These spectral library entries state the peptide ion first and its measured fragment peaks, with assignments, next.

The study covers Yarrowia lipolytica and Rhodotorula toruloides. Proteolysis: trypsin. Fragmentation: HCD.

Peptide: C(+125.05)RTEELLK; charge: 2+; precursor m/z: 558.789
110.071|1
120.081|2
129.102|32 y1-H2O+
130.086|29 y1-NH3+
136.075|5
139.692|2
139.704|2
141.102|2
143.118|2
147.112|66 y1+
147.132|1
155.082|1
169.096|5
169.133|2
171.112|2
175.119|3
178.311|3
178.330|2
197.128|2
199.107|1
199.180|2
215.139|1
234.144|3
241.079|1
242.186|3 y2-H2O+
243.170|1 y2-NH3+
260.196|28 y2+
266.150|1
268.166|3
300.156|1
323.082|2
358.654|2
372.652|11 b5++
373.281|11 y3+
377.216|2
385.166|3 b2+
415.199|1
424.130|1
425.742|33
429.194|6 b6++
461.073|3
470.704|2
479.216|2
486.213|2 b3+
502.324|6 y4+
518.741|2
519.227|1
525.925|1
527.750|2
528.219|1
531.308|3
536.263|5
537.774|1
541.289|3
549.781|7 parent-H2O++
585.336|2
587.261|3 a4+
589.345|2
615.255|13 b4+
672.385|3
673.387|4
682.213|1
699.246|1
716.302|9 a5+
727.271|2 b5-NH3+
732.410|3 y6+
744.296|78 b5+
753.422|8
756.374|2
829.386|13 a6+
850.474|16
855.528|2
857.379|100 b6+
883.522|5
925.419|1
942.469|30 a7+
946.486|1
949.547|2
953.453|1
970.463|89 b7+
987.490|3
988.479|8
1017.538|2
1054.483|2
Probability correct: 99%

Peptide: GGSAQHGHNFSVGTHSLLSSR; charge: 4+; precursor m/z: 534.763
110.070|41 Imm-H
115.049|8 b2+
120.080|9 Imm-F
129.101|5
147.111|6
158.091|6 y1-NH3+
173.127|8 SL-CO internal
175.118|8 y1+
178.326|18
184.070|10 b3-H2O+
187.106|8 SV internal
195.087|6 HG internal
201.123|6 SL internal
202.081|16 b3+
255.108|8 b4-H2O+
273.117|6 b4+
349.182|17 y3+
352.663|9
357.656|7 b8-H2O++
366.661|21 b8++
378.209|32
391.217|7 y7-H2O++
400.223|22 y7++
401.171|10 b5+
414.676|8 b9-H2O++
423.682|39 b9++
427.743|20
451.231|8
462.265|51 y4+
466.560|6
470.252|6 y9-H2O++
474.216|7
477.214|8
479.258|17 y9++
479.990|6
482.891|17
483.218|23
484.493|16 y18++++
486.216|6
487.232|5
492.222|19 b15+++
497.218|16 b10++
501.748|23
501.996|16
502.235|8
506.249|42 y19++++
506.497|8 y19++++ M+1
511.903|7
515.229|25
516.001|13
516.252|14
520.505|30 y20++++
520.758|11 y20++++ M+1
521.232|19 b16+++
521.498|6
521.743|7
522.261|9
525.758|28
526.002|37
528.594|7
528.791|25 y10++
530.258|100 parent-H2O++++
530.507|65 parent-NH3++++
531.726|10 b11-H2O++
540.734|10 b11++
547.318|13
563.298|15 y11-H2O++
572.307|47 y11++
573.287|13
575.349|41 y5+
579.290|66 y16+++
609.968|7
610.298|12
615.972|18
616.301|42
618.353|19
618.771|11 b13++
621.974|5 y17+++
636.838|5 y12-H2O++
639.655|7
641.307|7
645.654|26 y18+++
645.838|22 y12++
646.331|11
660.294|10 b14-H2O++
662.271|6
662.380|73 y6+
668.657|11
669.304|10 b14++
674.666|51 y19+++
702.863|15 y13++
732.321|8 b8+
754.386|6
755.411|18
771.393|8 y14++
782.380|5
799.438|10 y7+
799.896|12 y15++
868.424|9 y16++
957.502|15 y9+
Probability correct: 99%